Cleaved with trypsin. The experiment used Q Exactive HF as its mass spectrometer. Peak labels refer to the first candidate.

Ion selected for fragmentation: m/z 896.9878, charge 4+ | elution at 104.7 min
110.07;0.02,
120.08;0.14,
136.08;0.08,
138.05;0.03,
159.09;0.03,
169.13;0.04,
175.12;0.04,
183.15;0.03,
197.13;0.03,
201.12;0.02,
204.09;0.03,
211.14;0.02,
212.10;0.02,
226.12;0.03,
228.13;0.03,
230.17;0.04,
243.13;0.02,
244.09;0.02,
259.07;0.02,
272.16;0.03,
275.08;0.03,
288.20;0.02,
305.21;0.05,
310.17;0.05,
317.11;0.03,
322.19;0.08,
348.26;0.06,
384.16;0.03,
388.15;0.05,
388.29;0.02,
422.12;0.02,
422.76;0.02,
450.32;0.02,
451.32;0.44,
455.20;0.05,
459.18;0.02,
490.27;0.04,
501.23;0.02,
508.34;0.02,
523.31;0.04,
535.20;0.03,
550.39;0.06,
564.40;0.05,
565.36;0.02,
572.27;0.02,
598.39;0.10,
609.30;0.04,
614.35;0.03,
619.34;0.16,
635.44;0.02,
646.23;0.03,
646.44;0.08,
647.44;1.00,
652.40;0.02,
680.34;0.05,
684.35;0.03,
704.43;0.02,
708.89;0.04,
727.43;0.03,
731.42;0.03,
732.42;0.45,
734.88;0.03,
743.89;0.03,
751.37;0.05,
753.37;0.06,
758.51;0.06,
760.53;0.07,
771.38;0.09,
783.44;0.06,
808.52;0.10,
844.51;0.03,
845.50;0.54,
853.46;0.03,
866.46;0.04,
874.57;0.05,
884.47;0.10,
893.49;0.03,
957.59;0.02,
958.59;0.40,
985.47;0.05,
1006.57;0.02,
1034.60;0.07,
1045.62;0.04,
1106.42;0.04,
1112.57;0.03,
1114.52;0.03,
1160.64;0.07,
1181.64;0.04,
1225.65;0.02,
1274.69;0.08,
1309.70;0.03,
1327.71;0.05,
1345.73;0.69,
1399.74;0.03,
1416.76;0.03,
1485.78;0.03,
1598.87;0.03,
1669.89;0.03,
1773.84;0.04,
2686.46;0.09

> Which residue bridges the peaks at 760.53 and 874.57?
The spacing comes out at 114.04. That corresponds to asparagine (N), residue mass 114.04.

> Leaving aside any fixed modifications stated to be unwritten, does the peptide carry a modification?
Yes, it carries a TMTpro tag on the N-terminus, oxidation on M21, carbamidomethylation on C22 and a TMTpro tag on K27.

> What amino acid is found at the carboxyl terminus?
The residue is lysine (K).

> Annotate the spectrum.
451.32 y(1) +K(tmtpro)
550.39 y(2) +V
647.44 y(3) +P
760.53 y(4) +L
874.57 y(5) +N
1034.60 y(6) +C(cam)
1181.64 y(7) +M(ox)
1309.70 y(8) +Q
619.34 b(3) +(tmtpro)-GEQ
732.42 b(4) +I
845.50 b(5) +L
958.59 b(6) +L
1045.62 b(7) +S
1160.64 b(8) +D
1274.69 b(9) +N
1345.73 b(10) +A
1416.76 b(11) +A
1327.71 b(10)-H2O
1399.74 b(11)-NH3
1485.78 b(12)-H2O
1598.87 b(13)-H2O
1669.89 b(14)-H2O
704.43 a(4)
169.13 internal PV-CO
183.15 internal LP-CO
197.13 internal PV
201.12 internal LS
211.14 internal LP
228.13 internal VQ
272.16 internal ASL
275.08 internal C(cam)N
317.11 internal SDN
388.15 internal SDNA
422.12 internal M(ox)C(cam)N
535.20 internal M(ox)C(cam)NL
120.08 imm F
305.21 whole tag

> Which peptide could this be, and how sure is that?
* (tmtpro)-GEQILLSDNAASLAVQTFLQM(ox)C(cam)NLPVK(tmtpro)	99%

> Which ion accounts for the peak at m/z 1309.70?
At m/z 1309.70: y(8), corresponding to the last 8 residues (QMCNLPVK), charge 1+.